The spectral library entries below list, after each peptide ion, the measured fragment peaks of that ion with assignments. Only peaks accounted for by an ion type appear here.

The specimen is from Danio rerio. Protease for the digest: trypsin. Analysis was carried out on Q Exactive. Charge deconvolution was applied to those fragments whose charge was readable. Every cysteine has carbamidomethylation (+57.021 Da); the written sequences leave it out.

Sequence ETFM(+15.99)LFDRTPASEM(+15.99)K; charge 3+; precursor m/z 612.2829
102.055|0.115 a1
120.081|1.000 imm F
129.102|0.375 y1-H2O
130.086|0.149 y1-NH3
147.113|0.248 y1
159.077|0.044 internal AS
203.102|0.085 a2
213.087|0.103 b2-H2O
221.128|0.101 internal TF-CO
230.149|0.167 y2-CH4SO
231.096|0.042 b2
249.123|0.043 internal TF
261.126|0.048 internal M(+15.99)L
294.149|0.192 y2
295.110|0.087 internal FM(+15.99)
360.156|0.203 b3-H2O
507.189|0.225 b4-H2O
510.224|0.047 y4
579.276|0.046 b9^2
581.261|0.047 y5
614.311|0.128 y6-CH4SO
678.312|0.249 y6
871.462|0.106 y8-CH4SO
935.458|0.091 y8
986.485|0.099 y9-CH4SO
1050.490|0.175 y9
1133.558|0.297 y10-CH4SO
1197.554|0.511 y10
1246.643|0.418 y11-CH4SO
1310.640|0.542 y11
1393.675|0.314 y12-CH4SO
1457.674|0.278 y12
1540.745|0.397 y13-CH4SO
1604.733|0.274 y13
Assignment confidence: very high

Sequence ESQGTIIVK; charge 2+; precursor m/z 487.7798
101.071|0.602 imm Q
102.055|0.168 a1
129.102|0.499 y1-H2O
130.086|0.430 y1-NH3
147.113|1.000 y1
189.087|0.160 a2
199.071|0.383 b2-H2O
217.082|0.059 b2
228.170|0.054 y2-H2O
246.181|0.653 y2
254.149|0.131 internal GTI-H2O
272.160|0.066 internal GTI
327.130|0.134 b3-H2O
359.265|0.446 y3
385.244|0.126 internal GTII
472.347|0.215 y4
485.198|0.053 b5-H2O
573.394|0.094 y5
612.406|0.052 y6-H2O
630.417|0.855 y6
740.465|0.464 y7-H2O
741.449|0.330 y7-NH3
758.469|0.100 y7
Assignment confidence: very high